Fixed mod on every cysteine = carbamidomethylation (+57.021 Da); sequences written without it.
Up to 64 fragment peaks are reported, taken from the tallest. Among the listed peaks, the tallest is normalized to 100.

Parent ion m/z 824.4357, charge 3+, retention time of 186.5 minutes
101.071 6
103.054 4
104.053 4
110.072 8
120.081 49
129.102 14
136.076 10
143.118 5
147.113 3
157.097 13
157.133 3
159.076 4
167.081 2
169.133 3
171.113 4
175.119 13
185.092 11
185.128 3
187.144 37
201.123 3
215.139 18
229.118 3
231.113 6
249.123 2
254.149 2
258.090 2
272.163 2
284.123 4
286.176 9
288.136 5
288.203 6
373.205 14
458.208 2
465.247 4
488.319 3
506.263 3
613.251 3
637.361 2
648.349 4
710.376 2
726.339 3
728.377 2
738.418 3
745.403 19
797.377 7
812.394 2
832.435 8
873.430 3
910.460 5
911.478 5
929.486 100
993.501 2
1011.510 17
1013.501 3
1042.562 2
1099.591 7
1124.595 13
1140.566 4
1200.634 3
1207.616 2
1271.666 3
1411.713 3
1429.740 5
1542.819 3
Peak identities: {"H immonium": 110.072, "F immonium": 120.081, "internal GL-CO": 143.118, "internal PS-CO": 157.097, "internal IA-CO": 157.133, "internal TG": 159.076, "internal PS-H2O": 167.081, "internal GL": 171.113, "y1+": 175.119, "internal PS": 185.092, "internal IA": 185.128, "a2+": 187.144, "internal TV": 201.123, "b2+": 215.139, "internal DI": 229.118, "internal FT-H2O": 231.113, "internal FT": 249.123, "internal PC": 258.090, "b3+": 286.176, "y2+": 288.203, "y6++": 373.205, "internal PCTV": 458.208, "y8++": 465.247, "y4+": 488.319, "b10++": 506.263, "b6+": 637.361, "y5+": 648.349, "y6-NH3+": 728.377, "b7+": 738.418, "y6+": 745.403, "y7+": 832.435, "y8-H2O+": 911.478, "y8+": 929.486, "b10-H2O+": 993.501, "b10+": 1011.510, "y9+": 1042.562, "y10+": 1099.591, "b11+": 1124.595, "y11+": 1200.634, "b12+": 1271.666, "b14-H2O+": 1411.713, "b14+": 1429.740, "b15+": 1542.819}
First choice: TIAITHTGTDIFTGLPSPCTVIR (99%)
Modified residues: only the fixed ones
Calculated mass: 2470.2890 Da
Explained intensity: 83%
Bond coverage: 16 of 22
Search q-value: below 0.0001
Protein: Glutamine amidotransferase, class I (L490_4453, A0ABR4RNB5)
Protein positions: 104-126

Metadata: The sample was taken from Bordetella bronchiseptica. The sample: material: cells; medium: Stainer-Scholte medium. Proteins were subjected to digestion with trypsin. Acquisition was done on Q Exactive.